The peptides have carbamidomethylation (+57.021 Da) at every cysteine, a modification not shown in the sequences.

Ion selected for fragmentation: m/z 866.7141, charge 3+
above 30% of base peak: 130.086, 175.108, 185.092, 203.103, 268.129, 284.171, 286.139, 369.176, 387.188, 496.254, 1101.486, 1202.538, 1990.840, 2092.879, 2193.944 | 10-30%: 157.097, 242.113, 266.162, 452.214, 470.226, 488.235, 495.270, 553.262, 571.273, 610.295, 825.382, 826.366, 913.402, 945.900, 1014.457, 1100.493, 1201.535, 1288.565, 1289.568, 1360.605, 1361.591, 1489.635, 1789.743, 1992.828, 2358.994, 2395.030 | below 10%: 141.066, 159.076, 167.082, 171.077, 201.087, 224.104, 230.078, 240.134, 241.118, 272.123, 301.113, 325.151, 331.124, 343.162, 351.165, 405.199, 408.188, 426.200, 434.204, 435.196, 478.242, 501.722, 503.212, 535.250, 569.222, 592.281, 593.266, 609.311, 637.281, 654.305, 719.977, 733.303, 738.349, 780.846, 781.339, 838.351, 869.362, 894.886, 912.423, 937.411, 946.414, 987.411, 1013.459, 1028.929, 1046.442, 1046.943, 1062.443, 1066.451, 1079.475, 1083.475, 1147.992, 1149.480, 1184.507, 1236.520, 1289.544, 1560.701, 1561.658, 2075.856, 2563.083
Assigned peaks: y_2 +HK 284.171; y_4 +PN[Deamidated] 496.254; y_5 +N 610.295; y_7 +SE 826.366; y_8 +S 913.402; y_9 +T 1014.457; y_10 +S 1101.486; y_11 +T 1202.538; y_12 +S 1289.568; y_13 +A 1360.605; y_14 +E 1489.635; y_15 +A 1560.701; y_15²⁺ 780.846; y_16²⁺ +D 838.351; y_17 +N 1789.743; y_18²⁺ +T 945.900; y_20 +TT 2092.879; y_20²⁺ 1046.943; y_21 +T 2193.944; y_22²⁺ +T 1147.992; b_2 +TT 203.103; b_4 +TT 405.199; y_1-NH3 130.086; y_2-H2O 266.162; y_4-H2O 478.242; y_5-NH3 593.266; y_10-H2O 1083.475; y_11-H2O 1184.507; y_19-H2O²⁺ 987.411; y_20-NH3 2075.856; b_2-H2O 185.092; b_3-H2O 286.139; b_4-H2O 387.188; b_5-H2O 488.235; a_2 175.108; internal-AS-H2O 141.066; internal-AS 159.076; internal-AE 201.087; internal-ND 230.078; internal-AEA 272.123; internal-NDA 301.113; internal-TND 331.124
Hits:
* TTTTTTTTNDAEASTSTSSENPN[Deamidated]HK, 0.65
* TTTTTTTTNDAEASTSTSSEN[Deamidated]PNHK, 0.25

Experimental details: The sample analysed here came from Plasmodium falciparum 3D7. Sample conditions: strain: 3D7; material: schizont-stage parasites (saponin-lysed infected erythrocytes); treatment: vehicle (DMSO); time: 11 hours labelling, 34 to 45 hours post-invasion; medium: RPMI 1640 with Albumax II; extract: YnMyr-labelled proteins, neutravidin enriched. The protease used was trypsin. Instrument | Q Exactive.